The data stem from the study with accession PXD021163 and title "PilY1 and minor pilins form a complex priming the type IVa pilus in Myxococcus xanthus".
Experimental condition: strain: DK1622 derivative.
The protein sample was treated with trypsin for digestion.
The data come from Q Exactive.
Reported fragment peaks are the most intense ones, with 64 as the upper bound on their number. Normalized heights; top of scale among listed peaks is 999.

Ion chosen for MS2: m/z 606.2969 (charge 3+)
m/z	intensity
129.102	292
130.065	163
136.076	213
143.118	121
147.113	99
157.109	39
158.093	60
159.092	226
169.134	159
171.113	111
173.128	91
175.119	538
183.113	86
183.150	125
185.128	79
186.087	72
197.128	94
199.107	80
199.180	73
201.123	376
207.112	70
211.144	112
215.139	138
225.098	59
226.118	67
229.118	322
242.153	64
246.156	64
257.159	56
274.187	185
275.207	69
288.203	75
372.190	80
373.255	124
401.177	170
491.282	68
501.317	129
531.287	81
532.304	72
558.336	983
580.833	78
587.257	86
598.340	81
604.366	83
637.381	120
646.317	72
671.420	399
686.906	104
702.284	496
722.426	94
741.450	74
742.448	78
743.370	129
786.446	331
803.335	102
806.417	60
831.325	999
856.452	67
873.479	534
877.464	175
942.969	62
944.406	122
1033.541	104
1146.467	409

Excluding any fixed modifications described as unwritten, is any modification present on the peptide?
Nope.

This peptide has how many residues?
15 residues.

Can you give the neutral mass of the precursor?
1815.869 Da; that is (m/z − 1.00728) times 3.

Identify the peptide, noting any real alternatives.
1. REDWDELSDLGQVVR	99%

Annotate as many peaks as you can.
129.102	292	?
130.065	163	?
136.076	213	?
143.118	121	int LG-28
147.113	99	?
157.109	39	y1-18
158.093	60	y1-17
159.092	226	immonium W
169.134	159	?
171.113	111	int LG
173.128	91	int LS-28
175.119	538	y1
183.113	86	int LS-18
183.150	125	?
185.128	79	?
186.087	72	int GQ
197.128	94	?
199.107	80	?
199.180	73	?
201.123	376	int LS
207.112	70	?
211.144	112	?
215.139	138	?
225.098	59	?
226.118	67	?
229.118	322	int DL
242.153	64	?
246.156	64	?
257.159	56	y2-17
274.187	185	y2
275.207	69	?
288.203	75	?
372.190	80	?
373.255	124	y3
401.177	170	b3
491.282	68	?
501.317	129	y4
531.287	81	?
532.304	72	?
558.336	983	y5
580.833	78	?
587.257	86	b4
598.340	81	?
604.366	83	?
637.381	120	?
646.317	72	?
671.420	399	y6
686.906	104	?
702.284	496	b5
722.426	94	?
741.450	74	?
742.448	78	?
743.370	129	?
786.446	331	y7
803.335	102	a6
806.417	60	?
831.325	999	b6
856.452	67	y8-17
873.479	534	y8
877.464	175	?
942.969	62	?
944.406	122	b7
1033.541	104	?
1146.467	409	b9

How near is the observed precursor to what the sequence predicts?
The expected m/z is 606.2990, making the error -3.4 ppm.

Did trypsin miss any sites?
The enzyme failed to cut after R1, giving a count of 1.